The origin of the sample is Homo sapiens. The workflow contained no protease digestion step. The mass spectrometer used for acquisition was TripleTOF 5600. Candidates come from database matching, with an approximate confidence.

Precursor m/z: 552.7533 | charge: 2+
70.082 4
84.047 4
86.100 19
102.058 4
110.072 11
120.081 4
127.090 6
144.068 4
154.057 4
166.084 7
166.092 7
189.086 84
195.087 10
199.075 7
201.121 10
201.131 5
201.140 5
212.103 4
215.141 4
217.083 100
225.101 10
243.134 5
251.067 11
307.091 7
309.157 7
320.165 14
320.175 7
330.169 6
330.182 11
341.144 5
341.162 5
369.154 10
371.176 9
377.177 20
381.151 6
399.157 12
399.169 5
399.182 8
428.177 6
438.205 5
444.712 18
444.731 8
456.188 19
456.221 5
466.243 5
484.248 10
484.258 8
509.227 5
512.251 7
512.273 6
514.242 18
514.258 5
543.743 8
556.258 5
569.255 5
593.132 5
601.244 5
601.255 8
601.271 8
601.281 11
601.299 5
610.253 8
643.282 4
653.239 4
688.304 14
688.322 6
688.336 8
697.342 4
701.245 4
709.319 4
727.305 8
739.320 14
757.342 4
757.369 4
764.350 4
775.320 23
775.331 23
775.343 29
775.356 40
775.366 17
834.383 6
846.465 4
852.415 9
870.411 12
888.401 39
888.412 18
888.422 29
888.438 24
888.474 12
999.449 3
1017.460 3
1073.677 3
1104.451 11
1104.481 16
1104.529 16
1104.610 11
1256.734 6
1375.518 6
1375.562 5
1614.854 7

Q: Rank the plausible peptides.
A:
1. SELSSSHGPGF (confidence 99%)

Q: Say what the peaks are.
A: 110.072 immonium H | 120.081 immonium F | 166.084 y(1) | 189.086 a(2) | 199.075 b(2)-18 | 212.103 int. GPG | 217.083 b(2) | 320.165 y(3) | 330.169 b(3) | 377.177 y(4) | 399.182 b(4)-18 | 444.712 y(9)^2 | 509.227 y(10)^2 | 514.242 y(5) | 543.743 p-18^2 | 601.271 y(6) | 688.304 y(7) | 775.331 y(8) | 870.411 y(9)-18 | 888.422 y(9) | 999.449 y(10)-18 | 1017.460 y(10)